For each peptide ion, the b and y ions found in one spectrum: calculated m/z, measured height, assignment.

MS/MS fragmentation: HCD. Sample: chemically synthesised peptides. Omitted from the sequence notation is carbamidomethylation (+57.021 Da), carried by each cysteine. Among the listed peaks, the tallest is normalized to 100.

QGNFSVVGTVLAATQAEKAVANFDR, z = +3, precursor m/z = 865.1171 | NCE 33
931.492: 100 y18(2+)
981.026: 95 y19(2+)
175.119: 81 y1
1030.560: 71 y20(2+)
1120.575: 57 y10
721.363: 45 y6
1420.718: 45 y13
1349.681: 43 y12
1491.755: 43 y14
920.495: 38 y8
1248.633: 36 y11
300.130: 35 b3
186.087: 32 b2
1074.076: 30 y21(2+)
746.381: 28 y14(2+)
792.400: 28 y7
1049.537: 28 y9
902.981: 27 y17(2+)
802.923: 27 y15(2+)
622.294: 26 y5
852.457: 26 y16(2+)
1604.839: 23 y15
276.132: 12 y4(2+)

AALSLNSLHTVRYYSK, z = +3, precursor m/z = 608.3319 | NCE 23
784.415: 100 y13(2+)
840.957: 62 y14(2+)
740.899: 33 y12(2+)
684.357: 28 y11(2+)
143.081: 22 b2
256.166: 15 b3
627.336: 10 y10(2+)
147.113: 9 y1
343.198: 9 b4
876.476: 5 y15(2+)
527.277: 5 y8(2+)
458.748: 3 y7(2+)

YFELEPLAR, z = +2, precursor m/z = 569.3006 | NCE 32
827.462: 100 y7
456.293: 76 y4
698.420: 58 y6
311.139: 41 b2
585.336: 34 y5
440.182: 19 b3
974.531: 18 y8
175.119: 8 y1
228.650: 4 y4(2+)
246.156: 3 y2
553.266: 2 b4
359.240: 2 y3
487.769: 1 y8(2+)
779.361: 1 b6
682.308: 1 b5
349.713: 1 y6(2+)

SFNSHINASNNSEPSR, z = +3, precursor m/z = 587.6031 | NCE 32
359.204: 100 y3
575.278: 59 y5
689.321: 46 y6
488.246: 35 y4
803.364: 27 y7
871.406: 21 b8
235.108: 19 b2
686.326: 17 b6
800.369: 14 b7
573.242: 12 b5
175.119: 11 y1
890.396: 11 y8
763.851: 9 y14(2+)
958.438: 8 b9
1075.476: 8 y10
180.106: 8 y3(2+)
1072.481: 7 b10
262.151: 5 y2
663.313: 4 y12(2+)
961.433: 4 y9
1188.560: 4 y11
593.765: 3 b11(2+)
400.688: 3 b7(2+)
349.151: 2 b3
436.206: 2 b8(2+)
1186.524: 2 b11
706.829: 2 y13(2+)
837.385: 2 y15(2+)
536.744: 2 b10(2+)
479.723: 2 b9(2+)

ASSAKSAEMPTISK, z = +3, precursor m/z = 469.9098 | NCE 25
545.329: 100 y5
625.326: 97 y12(2+)
668.842: 56 y13(2+)
732.352: 55 b8
273.168: 44 y5(2+)
147.113: 30 y1
159.076: 29 b2
676.370: 16 y6
234.145: 13 y2
963.482: 13 y9
546.292: 11 y10(2+)
448.277: 11 y4
603.310: 8 b7
863.393: 7 b9
581.810: 6 y11(2+)
876.450: 5 y8
805.412: 5 y7
338.689: 4 y6(2+)
366.680: 4 b8(2+)
347.229: 4 y3
587.792: 3 b12(2+)
482.244: 3 y9(2+)

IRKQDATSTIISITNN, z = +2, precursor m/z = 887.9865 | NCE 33
1227.706: 100 b11
557.814: 76 b10(2+)
348.151: 70 y3
247.104: 61 y2
1114.621: 58 b10
1427.822: 44 b13
641.373: 43 b5
657.872: 43 b12(2+)
133.061: 42 y1
614.356: 39 b11(2+)
1314.738: 34 b12
501.272: 26 b9(2+)
1001.537: 19 b9
813.458: 19 b7
714.414: 18 b13(2+)
900.490: 17 b8

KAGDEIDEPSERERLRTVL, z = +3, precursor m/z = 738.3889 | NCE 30
742.913: 100 y12(2+)
678.391: 57 y11(2+)
1043.032: 48 y18(2+)
1007.514: 36 y17(2+)
729.341: 34 b7
921.489: 27 y15(2+)
372.188: 16 b4
800.426: 15 y13(2+)
856.968: 15 y14(2+)
521.828: 12 y8(2+)
858.384: 9 b8
200.139: 8 b2
979.003: 6 y16(2+)
501.230: 5 b5
614.314: 5 b6
379.256: 4 y6(2+)
757.504: 3 y6
601.403: 3 y5
728.831: 3 b13(2+)
257.161: 2 b3
132.102: 2 y1
488.319: 1 y4
629.865: 1 y10(2+)
443.777: 1 y7(2+)